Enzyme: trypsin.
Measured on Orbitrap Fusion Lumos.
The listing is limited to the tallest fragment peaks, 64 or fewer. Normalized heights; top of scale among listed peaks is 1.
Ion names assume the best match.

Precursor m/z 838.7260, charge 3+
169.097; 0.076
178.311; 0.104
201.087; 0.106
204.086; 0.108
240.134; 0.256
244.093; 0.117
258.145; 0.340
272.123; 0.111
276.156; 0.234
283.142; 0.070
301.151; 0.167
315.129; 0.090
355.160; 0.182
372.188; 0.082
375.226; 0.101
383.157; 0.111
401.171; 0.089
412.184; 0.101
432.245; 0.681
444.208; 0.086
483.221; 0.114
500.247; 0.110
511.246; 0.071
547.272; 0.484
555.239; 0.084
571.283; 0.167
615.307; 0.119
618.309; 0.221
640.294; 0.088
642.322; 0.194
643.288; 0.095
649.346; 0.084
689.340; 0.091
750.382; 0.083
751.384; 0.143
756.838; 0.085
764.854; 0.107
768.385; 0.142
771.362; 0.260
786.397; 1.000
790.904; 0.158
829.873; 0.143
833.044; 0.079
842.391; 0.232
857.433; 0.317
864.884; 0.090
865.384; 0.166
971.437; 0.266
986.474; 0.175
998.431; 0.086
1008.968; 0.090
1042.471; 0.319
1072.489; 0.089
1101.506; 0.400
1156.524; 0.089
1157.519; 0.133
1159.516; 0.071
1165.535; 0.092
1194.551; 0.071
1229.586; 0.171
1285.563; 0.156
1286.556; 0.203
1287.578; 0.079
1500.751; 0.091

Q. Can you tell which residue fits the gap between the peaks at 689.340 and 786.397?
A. The residue matching the gap of 97.057 is proline (P), residue mass 97.053.

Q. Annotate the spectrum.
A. 169.097 is b2-NH3 | 201.087 is internal AE | 240.134 is internal APA | 244.093 is internal NE | 258.145 is y2-H2O | 272.123 is internal AAE | 276.156 is y2 | 283.142 is b3-H2O | 301.151 is b3 | 315.129 is internal DAQ | 355.160 is b4-NH3 | 372.188 is b4 | 375.226 is y3 | 412.184 is internal PAADG | 432.245 is y4 | 444.208 is internal KDEA | 483.221 is b5-NH3 | 500.247 is b5 | 547.272 is y5 | 571.283 is b6 | 615.307 is y12^2 | 618.309 is y6 | 642.322 is b7 | 643.288 is b13^2 | 689.340 is y7 | 764.854 is b15^2 | 768.385 is y8-H2O | 771.362 is b8 | 786.397 is y8 | 833.044 is precursor-NH3^3 | 842.391 is b9 | 857.433 is y9 | 864.884 is b17^2 | 865.384 is b17^2 13C | 971.437 is b10 | 986.474 is y10 | 1042.471 is b11 | 1101.506 is y11 | 1156.524 is b12 | 1229.586 is y12 | 1285.563 is b13 | 1286.556 is b13 13C

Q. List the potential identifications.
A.
  KGDAQAAEAEANEKDEAPAADGVEK	99%

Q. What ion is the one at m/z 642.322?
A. That's b7 at m/z 642.322, in other words the first 7 residues (KGDAQAA), charge 1+.

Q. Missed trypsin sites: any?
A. Yes, 2; the enzyme did not cut after K1 and K14.